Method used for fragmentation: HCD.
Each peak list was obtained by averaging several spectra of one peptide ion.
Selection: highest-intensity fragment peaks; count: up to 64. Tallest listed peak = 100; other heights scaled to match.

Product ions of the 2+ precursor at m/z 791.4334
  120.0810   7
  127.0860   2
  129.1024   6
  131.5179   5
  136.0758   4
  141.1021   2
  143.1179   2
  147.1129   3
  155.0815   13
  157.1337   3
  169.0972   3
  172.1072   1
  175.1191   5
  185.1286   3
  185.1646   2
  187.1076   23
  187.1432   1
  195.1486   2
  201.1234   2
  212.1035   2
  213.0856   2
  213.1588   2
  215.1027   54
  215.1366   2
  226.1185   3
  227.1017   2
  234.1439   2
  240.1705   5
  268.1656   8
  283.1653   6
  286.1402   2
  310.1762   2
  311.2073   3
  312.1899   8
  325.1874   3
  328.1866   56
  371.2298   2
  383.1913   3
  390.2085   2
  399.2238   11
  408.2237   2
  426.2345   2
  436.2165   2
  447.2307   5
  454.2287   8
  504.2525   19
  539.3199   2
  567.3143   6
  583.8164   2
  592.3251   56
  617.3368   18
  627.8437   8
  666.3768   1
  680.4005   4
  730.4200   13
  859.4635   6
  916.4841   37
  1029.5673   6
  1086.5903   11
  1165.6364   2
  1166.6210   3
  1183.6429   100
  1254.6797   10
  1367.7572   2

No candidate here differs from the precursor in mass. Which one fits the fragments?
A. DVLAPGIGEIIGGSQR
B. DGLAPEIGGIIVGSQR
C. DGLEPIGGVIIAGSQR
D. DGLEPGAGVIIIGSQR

Best fit: A

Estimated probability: 0.99
Ions assigned:
m/z 127.0860: internal PG-CO
m/z 141.1021: internal AP-CO
m/z 155.0815: internal PG
m/z 157.1337: internal LA-CO
m/z 169.0972: internal AP
m/z 175.1191: y1
m/z 185.1286: internal LA
m/z 185.1646: internal VL-CO
m/z 187.1076: a2
m/z 213.1588: internal VL
m/z 215.1027: b2
m/z 226.1185: internal APG
m/z 268.1656: internal PGI
m/z 310.1762: b3-H2O
m/z 325.1874: internal PGIG
m/z 328.1866: b3
m/z 371.2298: a4
m/z 390.2085: y3
m/z 399.2238: b4
m/z 447.2307: y4
m/z 454.2287: internal PGIGE
m/z 504.2525: y5
m/z 567.3143: internal PGIGEI
m/z 583.8164: y12-NH3++
m/z 592.3251: y12++
m/z 617.3368: y6
m/z 627.8437: y13++
m/z 666.3768: b7
m/z 730.4200: y7
m/z 859.4635: y8
m/z 916.4841: y9
m/z 1029.5673: y10
m/z 1086.5903: y11
m/z 1165.6364: y12-H2O
m/z 1166.6210: y12-NH3
m/z 1183.6429: y12
m/z 1254.6797: y13
m/z 1367.7572: y14